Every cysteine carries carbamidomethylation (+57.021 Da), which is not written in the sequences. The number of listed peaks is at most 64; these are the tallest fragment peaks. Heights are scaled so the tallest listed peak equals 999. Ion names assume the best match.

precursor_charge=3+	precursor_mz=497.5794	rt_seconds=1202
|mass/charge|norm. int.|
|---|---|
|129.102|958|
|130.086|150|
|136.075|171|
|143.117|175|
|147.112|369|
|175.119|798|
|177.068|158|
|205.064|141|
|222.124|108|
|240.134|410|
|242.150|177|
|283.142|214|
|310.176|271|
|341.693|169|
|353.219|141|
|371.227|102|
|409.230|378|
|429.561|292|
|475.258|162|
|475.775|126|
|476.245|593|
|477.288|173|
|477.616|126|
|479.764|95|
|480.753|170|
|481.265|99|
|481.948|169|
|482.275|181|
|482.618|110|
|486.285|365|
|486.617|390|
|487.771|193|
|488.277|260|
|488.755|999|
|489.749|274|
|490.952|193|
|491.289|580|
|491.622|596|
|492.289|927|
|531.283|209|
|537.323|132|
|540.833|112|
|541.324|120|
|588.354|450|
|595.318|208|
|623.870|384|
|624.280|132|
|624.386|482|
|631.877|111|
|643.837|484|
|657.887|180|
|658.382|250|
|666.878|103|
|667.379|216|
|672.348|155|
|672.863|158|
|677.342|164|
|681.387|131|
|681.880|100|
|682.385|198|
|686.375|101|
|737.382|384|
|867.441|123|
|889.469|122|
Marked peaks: y1 +K (147.112), y9 (889.469), y10(2+) +A (480.753), y11(2+) +T (531.283), y14(2+) +PGA (643.837), y14(3+) (429.561), y15(2+) +G (672.348), b2 +M(ox)G (205.064), y1-H2O (129.102), y1-NH3 (130.086), y6-H2O (686.375), a2 (177.068), p-CH4SO(3+) (476.245)
Sequence: M(ox)GPGATAGGAEKSNVK, 90%
Theoretical neutral mass: 1489.7195 Da
Precursor error: -2.1 ppm
Share of listed intensity explained: 23%
Backbone bonds with an ion: 6 of 15
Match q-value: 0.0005
Organism: Homo sapiens
Neutral mass: 1489.716 Da

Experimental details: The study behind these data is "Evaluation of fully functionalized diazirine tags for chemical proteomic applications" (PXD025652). Material from Homo sapiens was analysed. The sample was digested using trypsin. Acquired on Orbitrap Fusion Lumos with HCD.